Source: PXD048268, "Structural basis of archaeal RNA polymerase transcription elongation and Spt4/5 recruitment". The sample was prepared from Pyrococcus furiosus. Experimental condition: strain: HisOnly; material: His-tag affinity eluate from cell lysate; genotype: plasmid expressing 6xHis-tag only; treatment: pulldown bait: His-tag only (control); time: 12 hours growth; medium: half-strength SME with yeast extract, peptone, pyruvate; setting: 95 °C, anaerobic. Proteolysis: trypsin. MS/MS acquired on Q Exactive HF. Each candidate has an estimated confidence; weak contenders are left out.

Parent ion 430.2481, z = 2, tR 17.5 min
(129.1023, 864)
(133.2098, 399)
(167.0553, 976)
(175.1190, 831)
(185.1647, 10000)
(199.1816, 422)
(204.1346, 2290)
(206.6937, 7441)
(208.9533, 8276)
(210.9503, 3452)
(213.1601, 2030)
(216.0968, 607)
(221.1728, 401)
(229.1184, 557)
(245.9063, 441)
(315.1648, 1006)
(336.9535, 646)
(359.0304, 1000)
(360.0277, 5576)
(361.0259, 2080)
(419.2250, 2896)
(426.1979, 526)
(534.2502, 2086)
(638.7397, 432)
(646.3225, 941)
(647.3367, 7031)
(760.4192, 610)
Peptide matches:
1. VILDSQGK [confident, 99%]
PTMs: none
Elemental formula: C37H66N10O13
Monoisotopic mass: 858.4811 Da
Intensity explained: 47%
Bond coverage: 5 of 7
Protein match: Riboflavin-specific deaminase (PF0062, Q8U4L9)
Location: 220-227
Protein's organism: Pyrococcus furiosus
Explained peaks: 204.1346 = y2 +GK | 419.2250 = y4 +SQ | 534.2502 = y5 +D | 647.3367 = y6 +L | 760.4192 = y7 +I | 213.1601 = b2 +VI | 129.1023 = y1-H2O | 315.1648 = y3-NH3 | 185.1647 = a2 | 216.0968 = int(SQ) | 229.1184 = int(LD)